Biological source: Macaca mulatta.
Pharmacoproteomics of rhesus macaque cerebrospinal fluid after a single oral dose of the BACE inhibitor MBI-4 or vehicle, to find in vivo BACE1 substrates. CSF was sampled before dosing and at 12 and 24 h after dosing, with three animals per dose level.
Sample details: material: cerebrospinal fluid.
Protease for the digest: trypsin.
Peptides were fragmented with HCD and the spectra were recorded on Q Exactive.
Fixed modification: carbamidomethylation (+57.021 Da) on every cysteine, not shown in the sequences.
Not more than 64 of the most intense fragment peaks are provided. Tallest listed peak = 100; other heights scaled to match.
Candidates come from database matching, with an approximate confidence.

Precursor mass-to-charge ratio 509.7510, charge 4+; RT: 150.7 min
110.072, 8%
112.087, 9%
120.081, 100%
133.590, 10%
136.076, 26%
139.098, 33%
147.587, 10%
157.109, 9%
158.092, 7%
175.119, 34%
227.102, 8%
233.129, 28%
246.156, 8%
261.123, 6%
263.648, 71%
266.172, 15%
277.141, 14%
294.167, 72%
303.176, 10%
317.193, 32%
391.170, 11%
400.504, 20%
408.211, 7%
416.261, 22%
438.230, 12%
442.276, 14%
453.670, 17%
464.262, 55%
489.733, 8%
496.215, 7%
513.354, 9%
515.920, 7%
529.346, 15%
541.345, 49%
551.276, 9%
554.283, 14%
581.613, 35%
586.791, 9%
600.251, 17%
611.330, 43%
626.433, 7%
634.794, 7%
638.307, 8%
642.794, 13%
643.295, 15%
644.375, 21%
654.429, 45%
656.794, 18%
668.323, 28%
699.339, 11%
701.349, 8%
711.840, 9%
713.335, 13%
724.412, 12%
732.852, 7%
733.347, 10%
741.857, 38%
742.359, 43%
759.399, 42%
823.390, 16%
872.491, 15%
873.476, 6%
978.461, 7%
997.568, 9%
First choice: RHPYFYAPELLFFAAR and a calcium ion in place of two protons (+37.947 Da), position not fixed by the fragments (prob. 0.90)
Labelled peaks: 175.119 is y1, 246.156 is y2, 317.193 is y3, 464.262 is y4, 611.330 is y5, 724.412 is y6, 551.276 is y9^2+, 586.791 is y10^2+, 668.323 is y11^2+, 741.857 is y12^2+, 823.390 is y13^2+, 294.167 is b2, 147.587 is b2^2+, 554.283 is b4, 701.349 is b5, 600.251 is b9^2+, 400.504 is b9^3+, 656.794 is b10^2+, 713.335 is b11^2+, 157.109 is y1-H2O, 158.092 is y1-NH3, 732.852 is y12-H2O^2+, 733.347 is y12-NH3^2+, 277.141 is b2-NH3, 266.172 is a2, 233.129 is int PY-CO, 261.123 is int PY, 110.072 is imm(H), 112.087 is imm(R-NH3), 120.081 is imm(F), 136.076 is imm(Y), 742.359 is y12^2+ 13C